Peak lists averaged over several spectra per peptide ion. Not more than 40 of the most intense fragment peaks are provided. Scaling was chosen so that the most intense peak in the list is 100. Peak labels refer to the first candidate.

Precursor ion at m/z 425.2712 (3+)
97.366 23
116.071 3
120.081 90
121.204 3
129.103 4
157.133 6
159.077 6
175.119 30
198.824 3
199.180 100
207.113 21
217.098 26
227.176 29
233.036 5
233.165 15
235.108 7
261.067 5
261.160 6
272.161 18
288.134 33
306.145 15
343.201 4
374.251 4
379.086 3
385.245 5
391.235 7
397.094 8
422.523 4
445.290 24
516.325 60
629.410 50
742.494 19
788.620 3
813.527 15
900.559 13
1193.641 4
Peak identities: y1 175.119, y4 445.290, y5 516.325, y6 629.410, y7 742.494, y8 813.527, b2 227.176, b9 900.559, a2 199.180, internal SA 159.077, internal FS-CO 207.113, internal FS-H2O 217.098, internal LF-CO 233.165, internal FS 235.108, internal LF 261.160, internal SAL 272.161, internal FSA-H2O 288.134, internal FSA 306.145, internal SALL 385.245, imm. F 120.081
Peptide: LLFSALLAAAKR (99%)
Modifications: none | Molecular formula: C60H104N16O14 | Calculated monoisotopic mass: 1272.7918 Da | Matched intensity: 87% | Protein match: Cardiolipin synthase C (clsC, P75919) | Location: 60-71 | Organism: Escherichia coli | Order taken from the database: F3-S4, A10-K11

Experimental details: Origin (species): Escherichia coli. Fragmentation was done with HCD.